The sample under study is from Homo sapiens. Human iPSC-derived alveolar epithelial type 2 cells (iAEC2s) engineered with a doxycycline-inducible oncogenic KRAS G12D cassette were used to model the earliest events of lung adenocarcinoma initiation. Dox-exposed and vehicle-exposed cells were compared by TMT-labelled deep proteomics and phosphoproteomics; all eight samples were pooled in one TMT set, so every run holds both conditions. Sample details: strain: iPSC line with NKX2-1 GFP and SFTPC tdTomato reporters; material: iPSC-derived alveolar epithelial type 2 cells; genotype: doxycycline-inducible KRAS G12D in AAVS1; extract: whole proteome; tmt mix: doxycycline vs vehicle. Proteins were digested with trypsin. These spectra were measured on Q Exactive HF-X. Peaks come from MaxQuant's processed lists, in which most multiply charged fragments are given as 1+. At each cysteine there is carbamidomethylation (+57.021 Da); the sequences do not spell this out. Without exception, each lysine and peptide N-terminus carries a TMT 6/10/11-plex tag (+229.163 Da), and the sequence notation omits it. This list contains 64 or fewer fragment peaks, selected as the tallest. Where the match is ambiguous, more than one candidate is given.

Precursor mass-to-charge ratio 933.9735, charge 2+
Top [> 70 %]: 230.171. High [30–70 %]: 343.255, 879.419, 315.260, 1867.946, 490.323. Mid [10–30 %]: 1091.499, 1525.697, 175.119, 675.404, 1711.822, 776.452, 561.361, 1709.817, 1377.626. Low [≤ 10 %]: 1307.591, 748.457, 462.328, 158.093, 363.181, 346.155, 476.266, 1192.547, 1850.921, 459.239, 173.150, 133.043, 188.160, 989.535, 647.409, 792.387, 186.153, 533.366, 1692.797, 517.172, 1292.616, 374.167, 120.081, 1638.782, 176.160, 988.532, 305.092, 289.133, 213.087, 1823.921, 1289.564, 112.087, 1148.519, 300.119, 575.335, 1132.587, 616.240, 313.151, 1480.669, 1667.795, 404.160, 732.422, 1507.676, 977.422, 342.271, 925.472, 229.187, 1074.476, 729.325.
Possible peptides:
1. IFANTPDSGCVLGMR: 0.99
Chemical formula: C77[13C]4H132N21[15N]O24S2 | Monoisotopic mass: 1865.9331 Da | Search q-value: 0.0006 | Source protein: ATP-dependent 6-phosphofructokinase, muscle type (PFKM, P08237)
Annotated peaks: y1 at 175.119 | y3 at 363.181 | y4 at 476.266 | y5 at 575.335 | y7 at 792.387 | y8 at 879.419 | y10 at 1091.499 | y11 at 1192.547 | y13 at 1377.626 | b1 at 343.255 | b2 at 490.323 | b3 at 561.361 | b4 at 675.404 | b5 at 776.452 | b7 at 988.532 | b9 at 1132.587 | b10 at 1292.616 | y1-17 at 158.093 | y2-17 at 289.133 | y3-17 at 346.155 | y4-17 at 459.239 | y9-17 at 977.422 | y10-17 at 1074.476 | y12-17 at 1289.564 | y14-17 at 1507.676 | a1 at 315.260 | a2 at 462.328 | a3 at 533.366 | a4 at 647.409 | a5 at 748.457 | internal PD at 213.087 | internal PDS at 300.119 | internal SGC at 305.092 | internal NTP at 313.151 | internal SGCV at 404.160 | internal PDSGC at 517.172 | internal PDSGCV at 616.240 | imm. R-17 at 112.087 | imm. F at 120.081 | imm. C(cam) at 133.043 | intact tag at 230.171